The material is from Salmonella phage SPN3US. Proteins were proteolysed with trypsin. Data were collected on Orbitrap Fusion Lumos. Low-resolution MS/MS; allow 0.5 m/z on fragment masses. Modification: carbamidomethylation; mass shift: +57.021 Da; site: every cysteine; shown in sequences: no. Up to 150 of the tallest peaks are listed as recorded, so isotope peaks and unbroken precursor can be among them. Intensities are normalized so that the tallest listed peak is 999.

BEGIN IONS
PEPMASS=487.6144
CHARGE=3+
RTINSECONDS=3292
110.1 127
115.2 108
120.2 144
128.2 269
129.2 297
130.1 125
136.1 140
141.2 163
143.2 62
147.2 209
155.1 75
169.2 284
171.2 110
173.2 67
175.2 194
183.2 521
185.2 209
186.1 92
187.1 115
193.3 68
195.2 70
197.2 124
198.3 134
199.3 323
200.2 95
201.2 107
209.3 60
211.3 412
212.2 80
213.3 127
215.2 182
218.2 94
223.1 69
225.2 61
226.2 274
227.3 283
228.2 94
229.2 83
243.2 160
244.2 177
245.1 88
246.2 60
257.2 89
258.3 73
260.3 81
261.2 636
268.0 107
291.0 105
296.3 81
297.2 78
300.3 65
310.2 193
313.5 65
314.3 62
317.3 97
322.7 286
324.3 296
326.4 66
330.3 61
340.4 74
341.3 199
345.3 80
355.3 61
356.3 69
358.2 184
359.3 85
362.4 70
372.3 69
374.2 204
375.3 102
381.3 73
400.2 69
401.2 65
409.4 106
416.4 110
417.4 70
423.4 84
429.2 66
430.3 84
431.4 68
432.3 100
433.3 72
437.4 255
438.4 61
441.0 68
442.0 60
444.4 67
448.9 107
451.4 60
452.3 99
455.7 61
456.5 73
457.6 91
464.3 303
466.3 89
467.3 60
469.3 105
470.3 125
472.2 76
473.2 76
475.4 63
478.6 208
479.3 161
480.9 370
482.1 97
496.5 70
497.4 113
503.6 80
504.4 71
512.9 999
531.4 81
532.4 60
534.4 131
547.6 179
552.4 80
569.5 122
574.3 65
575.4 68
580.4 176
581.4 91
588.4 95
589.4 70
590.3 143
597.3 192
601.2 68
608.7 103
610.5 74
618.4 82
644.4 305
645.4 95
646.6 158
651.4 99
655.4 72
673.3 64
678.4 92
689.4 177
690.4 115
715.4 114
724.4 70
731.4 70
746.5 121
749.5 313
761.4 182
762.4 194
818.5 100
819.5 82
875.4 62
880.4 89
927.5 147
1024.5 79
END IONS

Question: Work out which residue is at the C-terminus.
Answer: That is lysine (K).

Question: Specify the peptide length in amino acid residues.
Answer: 13 residues in total.

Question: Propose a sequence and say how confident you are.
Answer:
* PLILPPDAPM[+15.9949]RPK [0.99]

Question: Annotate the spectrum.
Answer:
- 147.2: y1
- 244.2: y2
- 644.4: y5
- 715.4: y6
- 358.2: y6^2
- 927.5: y8
- 464.3: y8^2
- 1024.5: y9
- 512.9: y9^2
- 569.5: y10^2
- 211.3: b2
- 324.3: b3
- 437.4: b4
- 534.4: b5
- 746.5: b7
- 531.4: b10^2
- 226.2: y2-H2O
- 183.2: a2
- 296.3: a3
- 409.4: b8^2 or a4
- 438.4: b4+i
- 645.4: y5+i

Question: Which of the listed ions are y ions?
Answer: y1, y2, y5, y6, y8, y9 and y10.

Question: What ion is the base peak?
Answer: The peak at m/z 512.9 is assigned to y9^2, which represents the last 9 residues (PPDAPMRPK), charge 2+.

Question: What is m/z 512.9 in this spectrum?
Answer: m/z 512.9 corresponds to y9^2, i.e. the last 9 residues (PPDAPMRPK), charge 2+.

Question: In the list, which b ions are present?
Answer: b2, b3, b4, b5, b7 and b10.